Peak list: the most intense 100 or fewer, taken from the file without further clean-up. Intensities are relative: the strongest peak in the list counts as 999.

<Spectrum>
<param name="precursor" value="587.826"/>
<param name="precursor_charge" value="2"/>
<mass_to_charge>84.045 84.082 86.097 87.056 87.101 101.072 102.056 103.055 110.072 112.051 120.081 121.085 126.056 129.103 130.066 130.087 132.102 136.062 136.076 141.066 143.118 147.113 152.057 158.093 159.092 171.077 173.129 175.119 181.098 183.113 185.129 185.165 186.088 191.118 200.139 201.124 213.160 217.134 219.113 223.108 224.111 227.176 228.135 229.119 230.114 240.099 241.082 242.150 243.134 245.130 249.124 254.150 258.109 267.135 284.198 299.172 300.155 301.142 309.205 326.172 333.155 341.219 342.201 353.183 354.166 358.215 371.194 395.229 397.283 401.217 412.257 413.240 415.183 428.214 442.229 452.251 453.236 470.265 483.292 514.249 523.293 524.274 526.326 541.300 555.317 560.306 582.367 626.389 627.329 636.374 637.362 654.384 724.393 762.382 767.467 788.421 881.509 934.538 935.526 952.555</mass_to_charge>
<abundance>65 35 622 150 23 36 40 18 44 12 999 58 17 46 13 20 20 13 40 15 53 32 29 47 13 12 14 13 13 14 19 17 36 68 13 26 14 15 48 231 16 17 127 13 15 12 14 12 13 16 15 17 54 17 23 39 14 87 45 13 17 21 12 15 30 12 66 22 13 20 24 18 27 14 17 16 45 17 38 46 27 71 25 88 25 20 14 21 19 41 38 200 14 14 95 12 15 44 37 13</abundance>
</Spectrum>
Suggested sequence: QEIVALLNAFG
Confidence in the match: confident, 99%
Runners-up: none
Molecular formula: C54H87N13O16; Share of listed intensity explained: 77%; Cleavages seen: 8 of 10; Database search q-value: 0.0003; Source protein: ERO1-like protein beta (Ero1b, Q8R2E9); Protein positions: 437-447; Organism: Mus musculus; Precursor neutral mass: 1173.637 Da; Termini: one end was not made by the enzyme; Residues whose order the peaks leave open: Q1-E2, F10-G11
Fragment assignments: 84.045 is imm E-H2O | 86.097 is imm L/I | 87.056 is imm N | 87.101 is imm L/I iso1 | 101.072 is a1 | 102.056 is imm E | 120.081 is imm F | 121.085 is imm F iso1 | 158.093 is int(NA-CO) | 185.129 is int(AL) | 185.165 is int(IV-CO) | 186.088 is int(NA) | 191.118 is int(AF-CO) | 200.139 is int(LN-CO) | 213.160 is int(IV) | 219.113 is int(AF) | 223.108 is y2 | 224.111 is y2 iso1 | 227.176 is int(LL) | 228.135 is int(LN) | 230.114 is a2 | 240.099 is b2-H2O | 241.082 is b2-NH3 | 243.134 is int(EI) | 258.109 is b2 | 284.198 is int(IVA) | 299.172 is int(LNA) | 333.155 is int(NAF) | 341.219 is int(LLN) | 342.201 is int(EIV) | 353.183 is b3-H2O | 354.166 is b3-NH3 | 371.194 is b3 | 397.283 is int(IVAL) | 412.257 is int(ALLN) | 413.240 is int(EIVA) | 452.251 is b4-H2O | 453.236 is b4-NH3 | 470.265 is b4 | 523.293 is b5-H2O | 524.274 is b5-NH3 | 541.300 is b5 | 626.389 is a6 | 636.374 is b6-H2O | 637.362 is b6-NH3 | 654.384 is b6 | 767.467 is b7 | 881.509 is b8 | 934.538 is b9-H2O | 935.526 is b9-NH3 | 952.555 is b9

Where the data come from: Sampled organism(s): Mus musculus. Sample details: strain: NOD; material: pancreatic islets. Digestion: trypsin. The mass spectrometer was timsTOF. The software merged each recognised isotope cluster into one peak at charge 1.